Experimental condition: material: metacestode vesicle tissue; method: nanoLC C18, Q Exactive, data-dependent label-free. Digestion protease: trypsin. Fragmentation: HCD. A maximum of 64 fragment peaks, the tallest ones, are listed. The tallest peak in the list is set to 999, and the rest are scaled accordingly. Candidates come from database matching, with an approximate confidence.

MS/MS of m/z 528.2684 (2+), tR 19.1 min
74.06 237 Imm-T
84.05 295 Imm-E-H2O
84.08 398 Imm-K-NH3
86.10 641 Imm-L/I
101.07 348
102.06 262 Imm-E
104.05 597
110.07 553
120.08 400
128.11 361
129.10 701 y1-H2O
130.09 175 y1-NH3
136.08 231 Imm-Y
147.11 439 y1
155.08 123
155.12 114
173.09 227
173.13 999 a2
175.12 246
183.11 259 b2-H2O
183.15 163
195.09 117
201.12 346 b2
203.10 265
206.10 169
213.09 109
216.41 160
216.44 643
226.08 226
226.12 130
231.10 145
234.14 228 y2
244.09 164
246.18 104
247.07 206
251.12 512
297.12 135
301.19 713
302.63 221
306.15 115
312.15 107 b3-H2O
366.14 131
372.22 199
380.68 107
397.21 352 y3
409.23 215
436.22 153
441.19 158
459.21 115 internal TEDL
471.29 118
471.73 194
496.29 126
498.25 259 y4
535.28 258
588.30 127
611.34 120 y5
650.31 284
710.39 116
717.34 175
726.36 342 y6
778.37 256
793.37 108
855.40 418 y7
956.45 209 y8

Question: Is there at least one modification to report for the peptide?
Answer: No modification to report.

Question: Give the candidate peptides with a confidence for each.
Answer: VTEDLTYSK (prob. 0.99)

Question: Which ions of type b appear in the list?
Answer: b2.

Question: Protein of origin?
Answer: Oxysterol binding protein 1 (EmuJ_000869500, A0A068Y8H0), residues 578 to 586.

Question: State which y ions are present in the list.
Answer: y1, y2, y3, y4, y5, y6, y7 and y8.